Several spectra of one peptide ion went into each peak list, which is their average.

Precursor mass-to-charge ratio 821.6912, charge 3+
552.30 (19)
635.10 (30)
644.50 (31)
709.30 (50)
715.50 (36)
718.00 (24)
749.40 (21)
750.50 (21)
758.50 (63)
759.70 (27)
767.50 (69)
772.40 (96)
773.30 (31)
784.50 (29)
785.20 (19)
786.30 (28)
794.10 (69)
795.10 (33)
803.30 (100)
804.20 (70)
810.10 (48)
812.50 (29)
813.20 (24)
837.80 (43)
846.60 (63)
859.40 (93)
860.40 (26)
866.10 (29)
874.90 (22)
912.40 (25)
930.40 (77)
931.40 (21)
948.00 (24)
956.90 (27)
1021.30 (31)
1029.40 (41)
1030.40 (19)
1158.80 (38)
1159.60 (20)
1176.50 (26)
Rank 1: EIM(+15.99)EHNQGANFFVASGYEM(+15.99)EK, 0.90
Modified residues: oxidation on M3 and oxidation on M19
Calculated mass: 2462.0519 Da
Explained intensity: 57%
Matched peaks:
* 552.30 = y4
* 644.50 = b11(2+)
* 715.50 = y5
* 718.00 = b12(2+)
* 767.50 = b13(2+)
* 772.40 = y6
* 773.30 = y6 iso1
* 803.30 = b14(2+)
* 846.60 = b15(2+)
* 859.40 = y7
* 860.40 = y7 iso1
* 866.10 = b16-18(2+)
* 874.90 = b16(2+)
* 912.40 = y8-18
* 930.40 = y8
* 931.40 = y8 iso1
* 956.90 = b17(2+)
* 1021.30 = b18(2+)
* 1029.40 = y9
* 1030.40 = y9 iso1
* 1176.50 = y10

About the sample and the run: Sample from Schizosaccharomyces pombe. Precursor fragmentation: CID. MS2 resolution: low (0.5 m/z tolerance).